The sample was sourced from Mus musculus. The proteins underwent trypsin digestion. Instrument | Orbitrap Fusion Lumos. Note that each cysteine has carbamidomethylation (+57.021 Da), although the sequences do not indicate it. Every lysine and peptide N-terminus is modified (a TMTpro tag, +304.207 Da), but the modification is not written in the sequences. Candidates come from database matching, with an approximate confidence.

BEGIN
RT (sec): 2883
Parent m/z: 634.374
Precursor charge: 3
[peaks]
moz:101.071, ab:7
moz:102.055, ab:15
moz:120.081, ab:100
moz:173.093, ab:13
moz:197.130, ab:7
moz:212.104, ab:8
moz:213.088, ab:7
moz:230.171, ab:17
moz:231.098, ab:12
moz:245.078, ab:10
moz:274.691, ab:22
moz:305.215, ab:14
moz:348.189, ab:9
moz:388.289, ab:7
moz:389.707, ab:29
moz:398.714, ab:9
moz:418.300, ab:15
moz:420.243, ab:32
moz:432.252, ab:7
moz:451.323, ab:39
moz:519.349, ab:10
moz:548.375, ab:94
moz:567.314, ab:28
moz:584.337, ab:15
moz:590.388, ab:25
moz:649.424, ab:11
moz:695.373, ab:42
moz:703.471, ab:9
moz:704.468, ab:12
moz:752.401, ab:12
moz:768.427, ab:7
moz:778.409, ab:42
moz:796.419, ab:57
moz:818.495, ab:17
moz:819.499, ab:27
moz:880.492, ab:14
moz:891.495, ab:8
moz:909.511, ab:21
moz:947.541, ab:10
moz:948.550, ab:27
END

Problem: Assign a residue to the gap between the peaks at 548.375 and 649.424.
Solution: The match is threonine (T): gap 101.049, residue mass 101.048.

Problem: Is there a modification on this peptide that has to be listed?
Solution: No, none to report.

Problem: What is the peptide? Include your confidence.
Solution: DFQTLLTETPK (prob. 90%)

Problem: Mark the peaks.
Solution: y1 451.32; y2 548.38; y2^2 274.69; y3 649.42; b1 420.24; b2 567.31; b3 695.37; b4 796.42; b5 909.51; b4-H2O 778.41; b5-H2O 891.50; a4 768.43; internal TE-H2O 213.09; internal TE 231.10; immonium Q 101.07; immonium E 102.06; immonium F 120.08; tag ion 305.22